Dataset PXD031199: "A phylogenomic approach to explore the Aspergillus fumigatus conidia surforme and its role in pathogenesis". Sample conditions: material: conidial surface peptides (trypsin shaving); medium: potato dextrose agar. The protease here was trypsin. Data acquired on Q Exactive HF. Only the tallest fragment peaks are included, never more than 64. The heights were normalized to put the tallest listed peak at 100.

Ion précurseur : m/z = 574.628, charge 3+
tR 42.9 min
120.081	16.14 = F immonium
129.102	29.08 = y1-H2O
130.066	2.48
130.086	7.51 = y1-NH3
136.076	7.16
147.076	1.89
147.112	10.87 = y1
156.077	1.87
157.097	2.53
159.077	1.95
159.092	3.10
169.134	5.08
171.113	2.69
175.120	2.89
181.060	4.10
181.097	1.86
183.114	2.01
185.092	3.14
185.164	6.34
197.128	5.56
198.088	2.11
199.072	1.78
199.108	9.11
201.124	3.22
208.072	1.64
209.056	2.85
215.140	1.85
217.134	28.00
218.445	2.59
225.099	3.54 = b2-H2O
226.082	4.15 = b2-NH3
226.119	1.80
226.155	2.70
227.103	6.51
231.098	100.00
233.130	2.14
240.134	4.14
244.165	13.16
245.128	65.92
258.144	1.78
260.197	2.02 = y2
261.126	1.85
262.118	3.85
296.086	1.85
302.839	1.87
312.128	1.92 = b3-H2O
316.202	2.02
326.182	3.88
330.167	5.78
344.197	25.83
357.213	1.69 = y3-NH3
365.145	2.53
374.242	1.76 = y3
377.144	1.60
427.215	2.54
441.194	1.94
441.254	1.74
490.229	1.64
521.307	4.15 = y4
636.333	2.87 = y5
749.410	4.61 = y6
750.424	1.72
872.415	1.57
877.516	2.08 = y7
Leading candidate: QNSPTTSEKLDFNIK (confidence 90%)
Elemental formula: C74H120N20O27; Matched intensity: 20%; Bond coverage: 7 of 14; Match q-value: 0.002; Residues the ladder does not order: Q1-E8